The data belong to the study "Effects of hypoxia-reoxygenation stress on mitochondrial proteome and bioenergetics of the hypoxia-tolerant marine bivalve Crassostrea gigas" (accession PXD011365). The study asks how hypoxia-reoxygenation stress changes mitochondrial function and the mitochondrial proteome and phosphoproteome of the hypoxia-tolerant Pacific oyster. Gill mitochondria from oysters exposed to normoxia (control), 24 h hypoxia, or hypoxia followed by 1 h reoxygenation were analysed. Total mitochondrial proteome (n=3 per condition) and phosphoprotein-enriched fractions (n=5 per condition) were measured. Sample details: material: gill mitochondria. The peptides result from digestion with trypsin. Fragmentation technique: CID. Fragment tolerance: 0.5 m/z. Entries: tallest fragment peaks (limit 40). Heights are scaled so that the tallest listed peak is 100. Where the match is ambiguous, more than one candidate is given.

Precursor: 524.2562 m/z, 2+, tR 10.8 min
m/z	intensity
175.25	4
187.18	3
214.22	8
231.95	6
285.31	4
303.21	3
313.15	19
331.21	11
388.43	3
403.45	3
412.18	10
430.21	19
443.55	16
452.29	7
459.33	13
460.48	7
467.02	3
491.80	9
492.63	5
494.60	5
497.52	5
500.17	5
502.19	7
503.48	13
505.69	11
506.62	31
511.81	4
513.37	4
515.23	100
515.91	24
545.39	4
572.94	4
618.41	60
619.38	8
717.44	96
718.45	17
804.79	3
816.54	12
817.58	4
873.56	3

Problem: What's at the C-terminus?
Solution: Arginine, written R.

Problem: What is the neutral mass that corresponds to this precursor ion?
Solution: With 1.00728 as the proton mass, (m/z − 1.00728) × 2 = 1046.498 Da.

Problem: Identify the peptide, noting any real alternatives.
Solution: SGSVVDDNVR
Confidence in the match: firm

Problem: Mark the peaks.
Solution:
| m/z | ion |
|---|---|
| 175.25 | y1 |
| 214.22 | b3-18 |
| 303.21 | a4 |
| 313.15 | b4-18 |
| 331.21 | b4 |
| 388.43 | y3 |
| 412.18 | b5-18 |
| 430.21 | b5 |
| 443.55 | y8-18^2 |
| 452.29 | y8^2 |
| 503.48 | y4 |
| 515.23 | parent-18^2 |
| 545.39 | b6 |
| 618.41 | y5 |
| 619.38 | y5 isotope |
| 717.44 | y6 |
| 718.45 | y6 isotope |
| 816.54 | y7 |
| 817.58 | y7 isotope |
| 873.56 | b9 |